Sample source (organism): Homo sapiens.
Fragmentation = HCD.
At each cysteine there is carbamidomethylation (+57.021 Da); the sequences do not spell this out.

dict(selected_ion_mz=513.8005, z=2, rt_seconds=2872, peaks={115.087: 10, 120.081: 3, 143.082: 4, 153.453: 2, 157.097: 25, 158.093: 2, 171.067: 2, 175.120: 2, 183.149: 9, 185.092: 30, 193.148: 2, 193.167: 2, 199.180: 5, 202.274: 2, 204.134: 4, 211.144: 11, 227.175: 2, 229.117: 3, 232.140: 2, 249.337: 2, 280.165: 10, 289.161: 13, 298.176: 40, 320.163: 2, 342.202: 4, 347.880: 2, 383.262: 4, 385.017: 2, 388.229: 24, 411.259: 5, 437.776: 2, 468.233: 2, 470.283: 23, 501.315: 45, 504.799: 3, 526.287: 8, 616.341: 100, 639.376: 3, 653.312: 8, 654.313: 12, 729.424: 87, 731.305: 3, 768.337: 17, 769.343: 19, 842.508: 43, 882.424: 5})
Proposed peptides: {"SPLLDIVGGR": 0.99}
Chemical formula: C45H79N13O14; Calculated mass: 1025.5869 Da; Backbone bonds with an ion: 9 of 9; Protein: Azurocidin (AZU1, P20160); Taxon: Homo sapiens; Measured neutral mass: 1025.586 Da; Order taken from the database: none
Assigned peaks:
* 616.34 = y6+
* 729.42 = y7+
* 501.32 = y5+
* 842.51 = y8+
* 298.18 = b3+
* 185.09 = b2+
* 157.10 = a2+
* 388.23 = y4+
* 470.28 = y9++
* 289.16 = y3+
* 211.14 = internal PL
* 280.17 = b3-H2O+
* 183.15 = internal PL-CO
* 526.29 = b5+
* 199.18 = internal LL-CO
* 411.26 = b4+
* 342.20 = internal LLD
* 383.26 = a4+
* 504.80 = prec-H2O++
* 229.12 = internal LD
* 639.38 = b6+
* 227.18 = internal LL
* 175.12 = y1+
* 232.14 = y2+
* 158.09 = y1-NH3+